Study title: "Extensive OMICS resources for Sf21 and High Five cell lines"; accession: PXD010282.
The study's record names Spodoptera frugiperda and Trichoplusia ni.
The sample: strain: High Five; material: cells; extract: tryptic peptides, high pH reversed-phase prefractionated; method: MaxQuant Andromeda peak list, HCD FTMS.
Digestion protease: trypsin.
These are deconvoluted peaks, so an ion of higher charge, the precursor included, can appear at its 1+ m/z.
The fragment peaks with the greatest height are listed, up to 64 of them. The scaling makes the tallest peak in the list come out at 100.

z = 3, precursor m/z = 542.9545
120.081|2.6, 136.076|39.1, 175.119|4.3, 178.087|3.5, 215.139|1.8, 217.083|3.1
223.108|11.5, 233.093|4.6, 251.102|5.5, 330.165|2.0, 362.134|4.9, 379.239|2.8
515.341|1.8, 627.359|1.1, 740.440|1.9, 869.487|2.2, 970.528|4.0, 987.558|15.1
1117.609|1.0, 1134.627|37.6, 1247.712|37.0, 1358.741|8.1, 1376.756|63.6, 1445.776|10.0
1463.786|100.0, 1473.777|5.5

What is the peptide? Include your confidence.
YSELFTELEALRR
Confidence: 99%
Could also be: none

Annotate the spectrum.
120.081 (imm(F)) | 136.076 (imm(Y)) | 175.119 (y1) | 217.083 (SE internal) | 223.108 (a2) | 233.093 (b2-H2O) | 251.102 (b2) | 330.165 (SEL internal) | 362.134 (b3-H2O) | 379.239 (y6++) | 515.341 (y4) | 627.359 (y5-NH3) | 740.440 (y6-NH3) | 869.487 (y7-NH3) | 970.528 (y8-NH3) | 987.558 (y8) | 1117.609 (y9-NH3) | 1134.627 (y9) | 1247.712 (y10) | 1358.741 (y11-H2O) | 1376.756 (y11) | 1445.776 (y12-H2O) | 1463.786 (y12)